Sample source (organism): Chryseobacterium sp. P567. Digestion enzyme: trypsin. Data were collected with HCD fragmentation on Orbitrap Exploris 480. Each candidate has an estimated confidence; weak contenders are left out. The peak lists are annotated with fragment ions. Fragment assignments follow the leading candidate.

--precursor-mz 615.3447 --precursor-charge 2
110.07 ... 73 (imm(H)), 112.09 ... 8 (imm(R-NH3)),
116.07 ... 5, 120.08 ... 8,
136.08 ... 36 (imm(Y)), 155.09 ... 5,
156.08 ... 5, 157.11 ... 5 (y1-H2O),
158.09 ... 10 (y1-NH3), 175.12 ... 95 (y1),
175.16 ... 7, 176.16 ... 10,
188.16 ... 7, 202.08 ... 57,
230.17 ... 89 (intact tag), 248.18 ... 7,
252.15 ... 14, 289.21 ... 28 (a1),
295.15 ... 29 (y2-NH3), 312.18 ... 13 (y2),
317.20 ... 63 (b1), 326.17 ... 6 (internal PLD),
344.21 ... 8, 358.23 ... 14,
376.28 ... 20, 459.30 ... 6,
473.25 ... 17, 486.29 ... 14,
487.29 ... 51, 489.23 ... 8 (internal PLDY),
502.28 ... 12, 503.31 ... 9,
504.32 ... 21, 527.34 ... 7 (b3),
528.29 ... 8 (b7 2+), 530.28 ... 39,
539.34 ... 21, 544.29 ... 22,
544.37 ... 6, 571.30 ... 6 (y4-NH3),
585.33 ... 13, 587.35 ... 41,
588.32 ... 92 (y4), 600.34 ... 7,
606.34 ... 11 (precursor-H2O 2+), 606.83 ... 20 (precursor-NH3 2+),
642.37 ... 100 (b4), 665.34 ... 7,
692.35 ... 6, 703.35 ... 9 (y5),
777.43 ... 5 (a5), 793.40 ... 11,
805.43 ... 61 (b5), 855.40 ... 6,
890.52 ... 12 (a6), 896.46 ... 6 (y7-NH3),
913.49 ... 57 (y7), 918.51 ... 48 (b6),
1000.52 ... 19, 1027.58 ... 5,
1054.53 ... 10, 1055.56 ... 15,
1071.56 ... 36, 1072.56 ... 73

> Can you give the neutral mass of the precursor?
The calculation (m/z − 1.00728) × 2 returns 1228.675 Da.

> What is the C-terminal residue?
Residue: arginine (R).

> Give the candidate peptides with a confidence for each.
(+229.16)-SPLDYIHR (very high)